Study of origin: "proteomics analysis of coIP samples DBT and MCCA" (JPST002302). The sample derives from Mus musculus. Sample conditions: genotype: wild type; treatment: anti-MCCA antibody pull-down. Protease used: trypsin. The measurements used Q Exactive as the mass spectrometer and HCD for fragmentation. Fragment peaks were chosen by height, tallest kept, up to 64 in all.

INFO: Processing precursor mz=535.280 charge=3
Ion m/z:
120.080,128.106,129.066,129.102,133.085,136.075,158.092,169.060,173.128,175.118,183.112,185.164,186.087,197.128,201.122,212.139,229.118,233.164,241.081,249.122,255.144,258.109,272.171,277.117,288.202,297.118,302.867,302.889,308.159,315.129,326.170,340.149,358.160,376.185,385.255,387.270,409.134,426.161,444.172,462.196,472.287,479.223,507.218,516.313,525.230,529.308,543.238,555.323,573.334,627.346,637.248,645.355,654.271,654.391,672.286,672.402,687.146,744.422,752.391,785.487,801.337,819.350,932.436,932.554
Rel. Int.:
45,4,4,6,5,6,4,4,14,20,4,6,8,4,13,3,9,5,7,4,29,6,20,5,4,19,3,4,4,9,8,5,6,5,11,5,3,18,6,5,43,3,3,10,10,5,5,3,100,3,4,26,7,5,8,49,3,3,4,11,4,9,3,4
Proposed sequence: EGQEVEFLVTSLPR
How sure: 99%
Mods: none | Calculated mass: 1602.8253 Da | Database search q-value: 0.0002 | Source protein: Laminin subunit beta-2 (Lamb2, Q61292) | Residues: 607-620 | Species: Mus musculus
Peak labels:
| m/z | ion |
|---|---|
| 120.08 | imm. F |
| 158.09 | y1-NH3 |
| 169.06 | b2-H2O |
| 173.13 | int. VT-CO |
| 175.12 | y1 |
| 183.11 | int. VT-H2O |
| 186.09 | int. GQ |
| 201.12 | int. VT |
| 229.12 | int. EV |
| 249.12 | int. EF-CO |
| 255.14 | y2-NH3 |
| 258.11 | int. QE |
| 272.17 | y2 |
| 277.12 | int. EF |
| 297.12 | b3-H2O |
| 315.13 | b3 |
| 340.15 | int. EVE-H2O |
| 358.16 | int. EVE |
| 376.19 | int. VEF |
| 385.26 | y3 |
| 426.16 | b4-H2O |
| 444.17 | b4 |
| 472.29 | y4 |
| 525.23 | b5-H2O |
| 543.24 | b5 |
| 555.32 | y5-H2O |
| 573.33 | y5 |
| 645.36 | y11²⁺ |
| 654.27 | b6-H2O |
| 654.39 | y6-H2O |
| 672.29 | b6 |
| 672.40 | y6 |
| 785.49 | y7 |
| 801.34 | b7-H2O |
| 819.35 | b7 |
| 932.44 | b8 |
| 932.55 | y8 |